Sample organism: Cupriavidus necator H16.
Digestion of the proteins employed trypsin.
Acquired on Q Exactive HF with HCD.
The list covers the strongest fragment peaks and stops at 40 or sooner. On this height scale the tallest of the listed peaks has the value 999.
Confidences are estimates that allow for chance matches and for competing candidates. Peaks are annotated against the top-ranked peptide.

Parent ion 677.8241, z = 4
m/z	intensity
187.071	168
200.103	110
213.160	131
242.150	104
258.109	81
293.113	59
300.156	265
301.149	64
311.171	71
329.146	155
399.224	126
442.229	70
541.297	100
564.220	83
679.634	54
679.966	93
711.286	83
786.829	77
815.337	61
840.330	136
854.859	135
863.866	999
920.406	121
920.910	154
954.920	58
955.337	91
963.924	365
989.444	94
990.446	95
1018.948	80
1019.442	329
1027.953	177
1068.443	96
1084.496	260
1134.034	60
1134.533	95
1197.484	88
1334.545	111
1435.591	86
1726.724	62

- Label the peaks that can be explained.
  564.220 = y4, 711.286 = y5 +F, 840.330 = y6 +E, 1068.443 = y8 +LD, 1197.484 = y9 +E, 1334.545 = y10 +H, 1435.591 = y11 +T, 786.829 = y12++ +H, 815.337 = y13++ +G, 1726.724 = y14 +P, 863.866 = y14++, 920.406 = y15++ +L, 963.924 = y16++ +S, 1027.953 = y17++ +Q, 1084.496 = y18++ +I, 1134.034 = y19++ +V, 200.103 = b3 +AAG, 329.146 = b4 +E, 442.229 = b5 +I, 541.297 = b6 +V, 854.859 = y14-H2O++, 954.920 = y16-H2O++, 1018.948 = y17-H2O++, 1019.442 = y17-NH3++, 301.149 = a4, 187.071 = int(GE), 213.160 = int(IV), 242.150 = int(IQ), 258.109 = int(AGE), 300.156 = int(GEI), 399.224 = int(GEIV), 920.910 = y15++ 13C, 1134.533 = y19++ 13C

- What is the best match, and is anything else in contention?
  - AAGEIVIQSLPGHTHELDEFNC[Carbamidomethyl]DR (prob. 99%)

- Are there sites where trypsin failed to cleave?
  It has none.

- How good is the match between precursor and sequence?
  The m/z should be 677.8238 in theory, so the error is +0.5 ppm.

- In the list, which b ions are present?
  b3, b4, b5 and b6.

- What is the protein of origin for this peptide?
  ATP phosphoribosyltransferase regulatory subunit (hisZ, Q0K971), residues 346 to 369.